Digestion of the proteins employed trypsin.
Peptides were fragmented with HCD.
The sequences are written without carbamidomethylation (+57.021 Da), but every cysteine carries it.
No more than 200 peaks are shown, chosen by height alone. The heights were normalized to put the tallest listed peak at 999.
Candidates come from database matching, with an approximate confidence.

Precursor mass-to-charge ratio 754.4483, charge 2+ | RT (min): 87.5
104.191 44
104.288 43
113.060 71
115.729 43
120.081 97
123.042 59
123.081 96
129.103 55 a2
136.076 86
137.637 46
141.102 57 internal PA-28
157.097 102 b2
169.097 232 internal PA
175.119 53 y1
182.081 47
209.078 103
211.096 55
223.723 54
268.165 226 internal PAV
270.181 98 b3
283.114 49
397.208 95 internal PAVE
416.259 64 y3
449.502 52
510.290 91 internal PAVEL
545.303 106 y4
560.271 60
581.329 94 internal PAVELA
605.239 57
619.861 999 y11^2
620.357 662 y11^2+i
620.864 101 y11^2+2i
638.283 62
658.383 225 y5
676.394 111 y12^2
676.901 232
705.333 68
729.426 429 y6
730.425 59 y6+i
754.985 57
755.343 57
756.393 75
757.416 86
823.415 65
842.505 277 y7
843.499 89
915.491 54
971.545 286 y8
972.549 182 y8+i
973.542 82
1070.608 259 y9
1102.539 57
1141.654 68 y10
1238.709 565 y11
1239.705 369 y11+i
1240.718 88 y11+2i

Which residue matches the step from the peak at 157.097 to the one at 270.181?
Measured gap 113.084 versus residue mass 113.084: a match to leucine or isoleucine (L/I).

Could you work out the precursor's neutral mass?
Evaluating 2 × (m/z − 1.00728) gives 1506.882 Da.

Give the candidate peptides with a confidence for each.
* GVLPAVELAIEQIR - 99%

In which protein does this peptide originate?
Gamma-aminobutyric acid type B receptor subunit 2 (Gabbr2, O88871), residues 75 to 88.